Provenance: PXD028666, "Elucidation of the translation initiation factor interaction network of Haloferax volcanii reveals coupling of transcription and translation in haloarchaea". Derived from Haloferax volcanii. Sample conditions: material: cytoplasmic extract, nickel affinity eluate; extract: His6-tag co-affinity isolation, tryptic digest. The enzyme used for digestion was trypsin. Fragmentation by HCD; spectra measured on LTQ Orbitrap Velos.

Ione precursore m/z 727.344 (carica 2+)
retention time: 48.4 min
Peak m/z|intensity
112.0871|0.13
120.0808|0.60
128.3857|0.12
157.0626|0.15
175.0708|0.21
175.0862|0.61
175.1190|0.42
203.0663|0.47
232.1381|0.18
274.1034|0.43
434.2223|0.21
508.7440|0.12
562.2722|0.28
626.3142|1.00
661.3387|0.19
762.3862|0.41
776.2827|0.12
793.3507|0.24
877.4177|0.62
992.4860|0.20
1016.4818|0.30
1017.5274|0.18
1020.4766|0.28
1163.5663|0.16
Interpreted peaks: 112.0871 [R-NH3 immonium], 120.0808 [F immonium], 175.0708 [a(2)+], 175.1190 [y(1)+], 203.0663 [b(2)+], 232.1381 [y(2)+], 274.1034 [b(3)+], 508.7440 [y(8)-NH3++], 562.2722 [y(4)+], 626.3142 [y(10)++], 661.3387 [y(5)+], 762.3862 [y(6)+], 793.3507 [b(7)+], 877.4177 [y(7)+], 992.4860 [a(9)+], 1016.4818 [y(8)-NH3+], 1020.4766 [b(9)+], 1163.5663 [y(9)-NH3+]
Call: SDAFRDTVQW[Oxidation]GR
Reliability: 90%
Competing matches: none close
Calculated monoisotopic mass: 1452.6746 Da
Matched intensity: 82%
Bonds covered: 9 of 11
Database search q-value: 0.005